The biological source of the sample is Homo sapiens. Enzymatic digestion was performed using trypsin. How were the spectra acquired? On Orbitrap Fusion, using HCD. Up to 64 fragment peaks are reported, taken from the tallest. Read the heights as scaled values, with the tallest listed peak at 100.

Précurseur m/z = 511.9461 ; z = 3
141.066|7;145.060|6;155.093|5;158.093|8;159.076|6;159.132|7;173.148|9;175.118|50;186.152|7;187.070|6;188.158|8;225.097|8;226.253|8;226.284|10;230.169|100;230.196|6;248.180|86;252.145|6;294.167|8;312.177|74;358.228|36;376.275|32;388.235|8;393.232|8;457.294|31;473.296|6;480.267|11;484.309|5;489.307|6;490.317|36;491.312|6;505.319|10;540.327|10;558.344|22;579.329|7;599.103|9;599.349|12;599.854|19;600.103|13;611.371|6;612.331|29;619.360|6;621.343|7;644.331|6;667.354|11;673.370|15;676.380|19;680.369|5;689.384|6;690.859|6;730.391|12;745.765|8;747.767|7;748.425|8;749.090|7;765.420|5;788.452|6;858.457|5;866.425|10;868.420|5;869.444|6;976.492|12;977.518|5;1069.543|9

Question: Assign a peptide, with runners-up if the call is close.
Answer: [+229.1629]-QVTN[+0.9840]GQGENK[+229.1629] (confidence 0.99)

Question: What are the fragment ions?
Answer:
intact tag: 230.169
b1: 358.228
y2: 490.317
y1: 376.275
b2: 457.294
b3: 558.344
y4: 676.380
b4: 673.370
y7: 976.492
b5: 730.391
y3: 619.360
b6: 858.457